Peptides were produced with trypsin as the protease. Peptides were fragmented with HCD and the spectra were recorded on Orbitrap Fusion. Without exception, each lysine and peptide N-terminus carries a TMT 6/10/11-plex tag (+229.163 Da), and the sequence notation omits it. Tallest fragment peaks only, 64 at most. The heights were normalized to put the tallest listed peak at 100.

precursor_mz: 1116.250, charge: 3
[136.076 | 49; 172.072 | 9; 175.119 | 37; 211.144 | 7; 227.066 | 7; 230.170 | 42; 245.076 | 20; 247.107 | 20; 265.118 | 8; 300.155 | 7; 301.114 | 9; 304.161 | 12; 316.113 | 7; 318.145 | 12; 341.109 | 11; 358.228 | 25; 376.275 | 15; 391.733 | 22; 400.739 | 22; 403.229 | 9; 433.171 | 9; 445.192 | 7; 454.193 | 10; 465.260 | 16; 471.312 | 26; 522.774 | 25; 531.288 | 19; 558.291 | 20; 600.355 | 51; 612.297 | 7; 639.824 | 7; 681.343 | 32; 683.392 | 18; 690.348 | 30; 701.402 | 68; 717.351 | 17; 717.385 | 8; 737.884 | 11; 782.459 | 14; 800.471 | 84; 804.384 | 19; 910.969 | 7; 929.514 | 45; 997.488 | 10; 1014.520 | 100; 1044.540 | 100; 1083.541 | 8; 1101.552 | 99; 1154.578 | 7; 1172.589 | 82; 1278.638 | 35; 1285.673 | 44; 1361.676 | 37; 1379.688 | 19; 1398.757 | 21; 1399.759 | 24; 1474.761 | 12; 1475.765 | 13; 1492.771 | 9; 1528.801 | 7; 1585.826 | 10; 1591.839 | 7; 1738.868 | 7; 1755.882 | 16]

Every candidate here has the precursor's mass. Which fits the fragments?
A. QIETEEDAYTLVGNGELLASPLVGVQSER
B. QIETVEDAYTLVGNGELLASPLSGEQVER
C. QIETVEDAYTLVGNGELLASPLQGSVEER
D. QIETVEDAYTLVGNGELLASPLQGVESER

B fits best.

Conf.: 99%
Peaks accounted for: Imm-Y at 136.076; internal GN at 172.072; y(1) at 175.119; internal PL at 211.144; internal ED-H2O at 227.066; intact tag at 230.170; internal ED at 245.076; internal YT-H2O at 247.107; internal YT at 265.118; internal GEL at 300.155; internal NGE at 301.114; y(2) at 304.161; internal EDA at 316.113; b(1) at 358.228; y(3) at 403.229; internal TVED at 445.192; b(2) at 471.312; y(4) at 531.288; b(3) at 600.355; internal PLSGEQ at 612.297; b(4)-H2O at 683.392; b(4) at 701.402; y(6) at 717.351; b(5)-H2O at 782.459; b(5) at 800.471; y(7) at 804.384; b(6) at 929.514; y(9)-NH3 at 997.488; y(9) at 1014.520; b(7) at 1044.540; y(10)-H2O at 1083.541; y(10) at 1101.552; y(11)-H2O at 1154.578; y(11) at 1172.589; b(9) at 1278.638; y(12) at 1285.673; b(10)-H2O at 1361.676; b(10) at 1379.688; y(13) at 1398.757; y(13) isotope at 1399.759; b(11)-H2O at 1474.761; b(11)-H2O isotope at 1475.765; b(11) at 1492.771; b(12) at 1591.839; y(17)-NH3 at 1738.868; y(17) at 1755.882